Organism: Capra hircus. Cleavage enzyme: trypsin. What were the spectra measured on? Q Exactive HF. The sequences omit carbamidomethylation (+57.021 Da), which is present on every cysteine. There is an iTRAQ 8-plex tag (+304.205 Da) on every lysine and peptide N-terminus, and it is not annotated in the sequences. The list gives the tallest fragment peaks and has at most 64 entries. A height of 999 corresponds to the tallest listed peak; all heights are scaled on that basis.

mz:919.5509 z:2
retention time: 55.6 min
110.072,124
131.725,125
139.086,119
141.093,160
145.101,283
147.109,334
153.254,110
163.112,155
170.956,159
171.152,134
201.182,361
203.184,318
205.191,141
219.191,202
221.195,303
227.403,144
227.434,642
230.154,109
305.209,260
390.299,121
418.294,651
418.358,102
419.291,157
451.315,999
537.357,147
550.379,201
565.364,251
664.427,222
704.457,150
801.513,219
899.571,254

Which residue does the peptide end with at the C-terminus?
Residue: lysine (K).

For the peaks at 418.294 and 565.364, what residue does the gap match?
The residue matching the gap of 147.070 is phenylalanine (F), residue mass 147.068.

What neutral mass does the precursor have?
In daltons, 1837.087, from (m/z − 1.00728) × 2.

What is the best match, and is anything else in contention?
IFVFEPPPGVK
Probability: 0.99

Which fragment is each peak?
whole tag = 305.209 | a1 = 390.299 | b1 = 418.294 | y1 = 451.315 | a2 = 537.357 | y2 = 550.379 | b2 = 565.364 | b3 = 664.427 | y4 = 704.457 | y5 = 801.513